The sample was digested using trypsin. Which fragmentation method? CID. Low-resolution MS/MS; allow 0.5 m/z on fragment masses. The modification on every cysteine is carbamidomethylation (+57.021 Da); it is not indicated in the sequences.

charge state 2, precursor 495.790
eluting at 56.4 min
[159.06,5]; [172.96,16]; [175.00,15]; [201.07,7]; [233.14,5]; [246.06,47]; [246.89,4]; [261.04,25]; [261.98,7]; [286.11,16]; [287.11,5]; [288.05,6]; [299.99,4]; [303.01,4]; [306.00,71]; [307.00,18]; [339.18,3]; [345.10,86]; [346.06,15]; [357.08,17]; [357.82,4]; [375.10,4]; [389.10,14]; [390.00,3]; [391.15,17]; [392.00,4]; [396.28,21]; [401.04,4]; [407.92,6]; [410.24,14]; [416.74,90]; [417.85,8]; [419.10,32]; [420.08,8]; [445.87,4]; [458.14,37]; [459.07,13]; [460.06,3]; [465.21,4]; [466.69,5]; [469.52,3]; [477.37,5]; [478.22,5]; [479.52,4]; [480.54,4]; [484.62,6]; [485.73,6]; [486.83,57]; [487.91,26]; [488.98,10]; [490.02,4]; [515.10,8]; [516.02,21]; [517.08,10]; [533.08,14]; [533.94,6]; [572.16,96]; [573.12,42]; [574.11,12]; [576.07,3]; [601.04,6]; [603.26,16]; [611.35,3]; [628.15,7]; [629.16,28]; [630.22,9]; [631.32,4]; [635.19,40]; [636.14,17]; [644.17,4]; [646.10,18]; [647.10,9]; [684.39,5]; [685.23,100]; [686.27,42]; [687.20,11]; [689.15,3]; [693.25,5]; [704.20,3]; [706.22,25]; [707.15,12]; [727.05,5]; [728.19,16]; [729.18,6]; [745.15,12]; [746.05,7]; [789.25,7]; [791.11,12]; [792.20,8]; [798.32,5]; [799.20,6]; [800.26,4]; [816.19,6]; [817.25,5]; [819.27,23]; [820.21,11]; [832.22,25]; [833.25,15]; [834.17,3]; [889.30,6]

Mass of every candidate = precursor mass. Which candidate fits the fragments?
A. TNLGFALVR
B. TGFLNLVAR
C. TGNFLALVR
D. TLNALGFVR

B
Matched b and y ion counts: 6 for A, 17 for B, 10 for C and 5 for D.

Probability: 99%
Fragment assignments:
159.06,b2
175.00,y1
246.06,y2
288.05,b3-H2O
306.00,b3
345.10,y3
401.04,b4-H2O
416.74,y7++
419.10,b4
420.08,b4 13C
458.14,y4
459.07,y4 13C
486.83,prec-H2O++
515.10,b5-H2O
516.02,b5-NH3
533.08,b5
533.94,b5 13C
572.16,y5
573.12,y5 13C
628.15,b6-H2O
629.16,b6-NH3
630.22,b6-NH3 13C
646.10,b6
647.10,b6 13C
685.23,y6
686.27,y6 13C
728.19,b7-NH3
729.18,b7-NH3 13C
745.15,b7
746.05,b7 13C
798.32,b8-H2O
799.20,b8-NH3
800.26,b8-NH3 13C
832.22,y7
833.25,y7 13C
889.30,y8